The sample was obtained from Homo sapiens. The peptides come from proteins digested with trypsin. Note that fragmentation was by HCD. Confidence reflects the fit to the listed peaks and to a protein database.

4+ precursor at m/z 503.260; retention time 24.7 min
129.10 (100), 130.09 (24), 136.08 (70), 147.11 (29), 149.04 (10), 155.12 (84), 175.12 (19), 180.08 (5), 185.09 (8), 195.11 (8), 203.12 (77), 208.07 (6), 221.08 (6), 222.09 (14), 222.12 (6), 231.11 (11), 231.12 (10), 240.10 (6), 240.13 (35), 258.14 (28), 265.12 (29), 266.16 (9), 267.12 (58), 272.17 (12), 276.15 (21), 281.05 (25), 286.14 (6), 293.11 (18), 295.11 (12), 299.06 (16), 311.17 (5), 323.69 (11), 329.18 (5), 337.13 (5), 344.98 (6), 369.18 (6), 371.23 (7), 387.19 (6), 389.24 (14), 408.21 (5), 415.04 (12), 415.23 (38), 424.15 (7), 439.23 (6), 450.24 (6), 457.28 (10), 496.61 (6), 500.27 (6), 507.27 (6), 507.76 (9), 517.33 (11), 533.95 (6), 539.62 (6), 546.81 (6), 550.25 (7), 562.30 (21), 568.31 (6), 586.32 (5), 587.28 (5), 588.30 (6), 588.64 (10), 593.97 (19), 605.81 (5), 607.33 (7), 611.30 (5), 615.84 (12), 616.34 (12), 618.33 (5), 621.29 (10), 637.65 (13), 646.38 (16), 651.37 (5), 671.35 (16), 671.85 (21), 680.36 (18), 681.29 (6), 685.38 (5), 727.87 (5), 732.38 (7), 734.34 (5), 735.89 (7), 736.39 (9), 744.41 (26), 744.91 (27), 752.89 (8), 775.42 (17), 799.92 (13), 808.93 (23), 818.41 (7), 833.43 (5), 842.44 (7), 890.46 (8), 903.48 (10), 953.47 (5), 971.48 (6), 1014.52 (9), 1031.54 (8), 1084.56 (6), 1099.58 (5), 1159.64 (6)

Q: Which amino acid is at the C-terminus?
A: It is lysine (K).

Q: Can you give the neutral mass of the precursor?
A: It comes to 2009.011 Da, via (m/z − 1.00728) × 4.

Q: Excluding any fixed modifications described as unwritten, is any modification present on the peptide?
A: No reportable modification.

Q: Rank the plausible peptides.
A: VMYEKEAKQQEEKIEK
ID confidence: 0.99

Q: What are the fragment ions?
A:
* 129.10 = y1-18
* 203.12 = a2
* 136.08 = imm(Y)
* 267.12 = internal-MY-28
* 265.12 = internal-YE-28
* 147.11 = y1
* 258.14 = y2-18
* 744.91 = y12^2+ isotope
* 744.41 = y12^2+
* 130.09 = y1-17
* 808.93 = y13^2+
* 671.85 = y11-17^2+
* 276.15 = y2
* 593.97 = y14^3+
* 680.36 = y11^2+
* 293.11 = internal-YE
* 775.42 = y6
* 646.38 = y5
* 671.35 = y11-18^2+
* 389.24 = y3
* 799.92 = y13-18^2+
* 637.65 = y15^3+
* 616.34 = y10^2+ isotope
* 615.84 = y10^2+
* 295.11 = internal-MY
* 231.11 = b2
* 517.33 = y4
* 323.69 = y5^2+
* 457.28 = internal-KEAK
* 903.48 = y7
* 507.76 = y8-17^2+
* 1014.52 = y8-17
* 890.46 = y14^2+
* 1031.54 = y8
* 607.33 = y10-17^2+
* 371.23 = y3-18
* 550.25 = internal-YEKE
* 735.89 = y12-17^2+
* 424.15 = internal-MYE
* 387.19 = internal-EKE
* 539.62 = y13^3+
* 507.27 = y8-18^2+
* 1159.64 = y9
* 500.27 = internal-EEKI
* 496.61 = y12^3+
* 369.18 = internal-EKE-18
* 311.17 = internal-KEA-18
* 329.18 = internal-KEA

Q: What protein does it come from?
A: Tubulin-specific chaperone A (TBCA, O75347), residues 24 to 39.

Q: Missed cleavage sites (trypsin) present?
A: After K5, K8 and K13; 3 in total.